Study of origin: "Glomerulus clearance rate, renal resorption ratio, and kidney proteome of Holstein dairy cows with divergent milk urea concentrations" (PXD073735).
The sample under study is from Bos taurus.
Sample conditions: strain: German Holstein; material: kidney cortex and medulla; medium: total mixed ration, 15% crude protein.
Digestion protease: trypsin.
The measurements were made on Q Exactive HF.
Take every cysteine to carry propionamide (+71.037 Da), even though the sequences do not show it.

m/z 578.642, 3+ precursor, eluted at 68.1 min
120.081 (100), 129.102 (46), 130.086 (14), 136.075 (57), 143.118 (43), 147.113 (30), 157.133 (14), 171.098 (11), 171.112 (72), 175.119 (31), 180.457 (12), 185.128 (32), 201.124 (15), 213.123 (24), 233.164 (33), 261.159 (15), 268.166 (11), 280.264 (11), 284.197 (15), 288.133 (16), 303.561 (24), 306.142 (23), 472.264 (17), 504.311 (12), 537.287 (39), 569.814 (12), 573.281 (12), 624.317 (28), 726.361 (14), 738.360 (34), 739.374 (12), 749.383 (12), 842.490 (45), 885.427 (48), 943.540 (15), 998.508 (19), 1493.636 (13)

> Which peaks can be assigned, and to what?
F immonium	120.081
a2	143.118
internal-AL-CO	157.133
b2	171.112
y1	175.119
internal-AL	185.128
internal-LF-CO	233.164
internal-LF	261.159
b3	284.197
internal-FGT-H2O	288.133
internal-FGT	306.142
y4	537.287
y5	624.317
y6	738.360
y7	885.427
y8	998.508

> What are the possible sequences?
VALFGTFLFNSPHQR (0.99)

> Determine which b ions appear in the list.
b2 and b3.

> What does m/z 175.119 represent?
m/z 175.119 is y1: the last residue (R), charge 1+.

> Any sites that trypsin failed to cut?
Missed sites: 0.

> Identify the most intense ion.
m/z 120.081 = F immonium; the immonium ion of phenylalanine.